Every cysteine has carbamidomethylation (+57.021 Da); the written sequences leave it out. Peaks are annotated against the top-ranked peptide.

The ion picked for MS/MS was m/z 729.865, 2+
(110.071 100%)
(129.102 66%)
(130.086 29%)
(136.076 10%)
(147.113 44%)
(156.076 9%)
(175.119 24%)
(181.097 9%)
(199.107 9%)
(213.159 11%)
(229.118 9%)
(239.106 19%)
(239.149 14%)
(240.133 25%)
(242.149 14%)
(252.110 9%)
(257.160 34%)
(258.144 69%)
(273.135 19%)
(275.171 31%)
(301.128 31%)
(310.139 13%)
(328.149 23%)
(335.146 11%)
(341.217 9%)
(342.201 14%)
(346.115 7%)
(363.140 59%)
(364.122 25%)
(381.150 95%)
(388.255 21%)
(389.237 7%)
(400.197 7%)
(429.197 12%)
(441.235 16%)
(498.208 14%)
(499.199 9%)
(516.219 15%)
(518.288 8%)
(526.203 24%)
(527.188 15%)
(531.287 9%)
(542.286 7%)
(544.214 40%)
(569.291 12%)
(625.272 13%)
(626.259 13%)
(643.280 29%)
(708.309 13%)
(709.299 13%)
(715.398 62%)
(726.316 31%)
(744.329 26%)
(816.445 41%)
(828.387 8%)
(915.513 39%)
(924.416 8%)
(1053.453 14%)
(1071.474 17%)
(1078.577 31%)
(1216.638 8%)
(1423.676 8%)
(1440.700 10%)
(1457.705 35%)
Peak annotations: 147.113 y1, 275.171 y2, 388.255 y3, 715.398 y6, 816.445 y7, 915.513 y8, 1078.577 y9, 381.150 b3, 544.214 b4, 643.280 b5, 744.329 b6, 1071.474 b9, 129.102 y1-H2O, 130.086 y1-NH3, 257.160 y2-H2O, 258.144 y2-NH3, 363.140 b3-H2O, 364.122 b3-NH3, 526.203 b4-H2O, 527.188 b4-NH3, 625.272 b5-H2O, 626.259 b5-NH3, 726.316 b6-H2O, 924.416 b8-H2O, 1053.453 b9-H2O, 516.219 a4, 181.097 internal-TP-H2O, 199.107 internal-TP, 242.149 internal-IQ, 252.110 internal-NH, 273.135 internal-HY-CO, 301.128 internal-HY, 310.139 internal-PTE-H2O, 328.149 internal-PTE, 400.197 internal-HYV, 429.197 internal-TPTE, 441.235 internal-PTEI, 569.291 internal-PTEIQ, 110.071 imm(H), 136.076 imm(Y)
Possible sequences:
  ENHYVTPTEIQK (99%)
Modifications: none; Molecular formula: C64H99N17O22; Monoisotopic mass: 1457.7151 Da; Explained intensity: 80%; Stretches of unproven order: E1-H3, P7-E9

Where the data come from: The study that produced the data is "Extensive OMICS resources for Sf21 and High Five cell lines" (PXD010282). The study's record names Spodoptera frugiperda and Trichoplusia ni. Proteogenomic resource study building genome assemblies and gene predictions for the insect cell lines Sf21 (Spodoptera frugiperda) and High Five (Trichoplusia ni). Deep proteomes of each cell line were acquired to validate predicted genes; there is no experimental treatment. Sample conditions: strain: Sf21; material: cells; extract: tryptic peptides, high pH reversed-phase prefractionated; method: MaxQuant Andromeda peak list, HCD FTMS. Digestion enzyme: trypsin. Fragments with a clear isotope pattern were recalculated as singly charged ions.